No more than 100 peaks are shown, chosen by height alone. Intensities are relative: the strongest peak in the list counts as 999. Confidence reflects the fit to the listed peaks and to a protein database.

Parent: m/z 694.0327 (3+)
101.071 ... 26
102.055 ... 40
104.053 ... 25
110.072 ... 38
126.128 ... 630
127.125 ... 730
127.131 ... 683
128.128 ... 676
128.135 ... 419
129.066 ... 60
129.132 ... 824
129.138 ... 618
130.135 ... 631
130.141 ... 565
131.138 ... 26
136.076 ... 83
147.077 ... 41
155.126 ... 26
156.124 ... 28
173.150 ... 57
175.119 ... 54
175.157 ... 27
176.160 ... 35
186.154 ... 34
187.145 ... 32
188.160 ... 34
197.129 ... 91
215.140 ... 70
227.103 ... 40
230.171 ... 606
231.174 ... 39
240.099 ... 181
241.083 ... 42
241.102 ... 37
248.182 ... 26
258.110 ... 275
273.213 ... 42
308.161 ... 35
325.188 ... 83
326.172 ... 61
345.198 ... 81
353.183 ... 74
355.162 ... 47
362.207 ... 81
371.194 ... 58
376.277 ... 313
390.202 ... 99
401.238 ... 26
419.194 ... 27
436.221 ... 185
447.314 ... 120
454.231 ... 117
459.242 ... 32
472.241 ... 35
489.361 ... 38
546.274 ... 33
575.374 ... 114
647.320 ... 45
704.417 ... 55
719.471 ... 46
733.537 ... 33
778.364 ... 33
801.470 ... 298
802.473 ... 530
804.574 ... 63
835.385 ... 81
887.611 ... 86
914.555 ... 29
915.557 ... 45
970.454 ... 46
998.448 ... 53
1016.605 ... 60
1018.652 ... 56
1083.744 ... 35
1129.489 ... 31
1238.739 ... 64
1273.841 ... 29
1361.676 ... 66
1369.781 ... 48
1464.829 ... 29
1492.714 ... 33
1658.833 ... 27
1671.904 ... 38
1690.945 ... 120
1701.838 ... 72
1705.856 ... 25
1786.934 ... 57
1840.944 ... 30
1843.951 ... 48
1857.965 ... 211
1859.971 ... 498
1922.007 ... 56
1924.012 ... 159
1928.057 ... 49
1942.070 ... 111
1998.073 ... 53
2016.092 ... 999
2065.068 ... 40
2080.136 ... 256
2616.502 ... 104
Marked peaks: [(376.277, "y1 +K[+229.1629]"), (733.537, "y2 +K[+229.1629]"), (804.574, "y3 +A"), (345.198, "b1 +[+229.1629]-D"), (459.242, "b2 +N"), (546.274, "b3 +S"), (647.320, "b4 +T"), (778.364, "b5 +M"), (835.385, "b6 +G"), (998.448, "b7 +Y"), (1129.489, "b8 +M"), (887.611, "y4-CH4SO"), (1018.652, "y5-CH4SO"), (1238.739, "y7-CH4SO"), (1369.781, "y8-CH4SO"), (1671.904, "y11-CH4SO"), (970.454, "a7"), (104.053, "M immonium"), (136.076, "Y immonium"), (230.171, "cleaved tag"), (126.128, "reporter"), (127.125, "reporter"), (127.131, "reporter"), (128.128, "reporter"), (128.135, "reporter"), (129.132, "reporter"), (129.138, "reporter"), (130.135, "reporter"), (130.141, "reporter"), (131.138, "reporter"), (231.174, "cleaved tag M+1")]
Possible peptides:
  [+229.1629]-DNSTMGYMM[+15.9949]AK[+229.1629]K[+229.1629] (fairly confident, 85%)
  [+229.1629]-DNSTMGYM[+15.9949]MAK[+229.1629]K[+229.1629] (doubtful, 5%)
These differ only in where the modification sits.
Mods: a TMT 6/10/11-plex tag on the N-terminus, oxidation on M9, a TMT 6/10/11-plex tag on K11 and a TMT 6/10/11-plex tag on K12 | Chemical formula: C80[13C]12H153N18[15N]3O26S3 | Precursor error: -0.4 ppm | Explained intensity: 53% | Bonds covered: 11 of 11 | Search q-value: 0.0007 | Order not fixed by the main ion series: none

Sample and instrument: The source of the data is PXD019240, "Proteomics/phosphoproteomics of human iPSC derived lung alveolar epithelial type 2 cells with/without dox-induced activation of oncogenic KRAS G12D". Taxonomy: Homo sapiens. The protease here was trypsin. Data acquired on Q Exactive HF-X. The peak lists were processed by MaxQuant, which moves fragments of known charge to their 1+ m/z.